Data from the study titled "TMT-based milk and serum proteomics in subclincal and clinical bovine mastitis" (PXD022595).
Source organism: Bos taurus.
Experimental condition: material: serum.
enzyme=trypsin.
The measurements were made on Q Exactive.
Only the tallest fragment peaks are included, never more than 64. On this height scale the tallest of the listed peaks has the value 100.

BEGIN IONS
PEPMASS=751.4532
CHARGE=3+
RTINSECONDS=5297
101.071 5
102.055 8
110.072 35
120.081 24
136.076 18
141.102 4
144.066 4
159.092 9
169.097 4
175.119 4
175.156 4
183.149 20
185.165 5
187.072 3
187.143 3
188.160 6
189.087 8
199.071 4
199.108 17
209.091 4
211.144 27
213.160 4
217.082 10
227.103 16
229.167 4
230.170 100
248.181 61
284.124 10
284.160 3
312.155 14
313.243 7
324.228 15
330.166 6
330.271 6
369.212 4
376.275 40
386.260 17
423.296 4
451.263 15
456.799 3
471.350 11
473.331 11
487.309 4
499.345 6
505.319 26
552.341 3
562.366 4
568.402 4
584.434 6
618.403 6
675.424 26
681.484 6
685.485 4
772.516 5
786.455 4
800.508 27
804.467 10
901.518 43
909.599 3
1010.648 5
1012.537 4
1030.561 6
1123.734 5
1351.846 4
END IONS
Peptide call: DTIIK[TMT6plex]PLLVEPEGLEK[TMT6plex] 99%
Molecular formula: C98[13C]8H180N20[15N]2O30
Mass error: -3.0 ppm
Share of listed intensity explained: 55%
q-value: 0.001
Species: Bos taurus
Observed mass: 2251.338 Da
Fragment annotation: [(102.055, "imm(E)"), (189.087, "a2"), (199.071, "b2-H2O"), (217.082, "b2"), (230.170, "intact tag"), (284.124, "internal PEG"), (312.155, "b3-H2O"), (324.228, "internal PLL"), (330.166, "b3"), (376.275, "y1"), (423.296, "internal PLLV"), (451.263, "y6^2"), (487.309, "y2-H2O"), (505.319, "y2"), (552.341, "internal PLLVE"), (562.366, "b8^2"), (568.402, "internal IK[TMT6plex]P"), (584.434, "internal IIK[TMT6plex]"), (618.403, "y3"), (675.424, "y4"), (681.484, "internal IIK[TMT6plex]P"), (685.485, "internal TIIK[TMT6plex]"), (772.516, "a5"), (786.455, "y5-H2O"), (800.508, "b5"), (804.467, "y5"), (901.518, "y6"), (1010.648, "b7"), (1030.561, "y7"), (1123.734, "b8"), (1351.846, "b10")]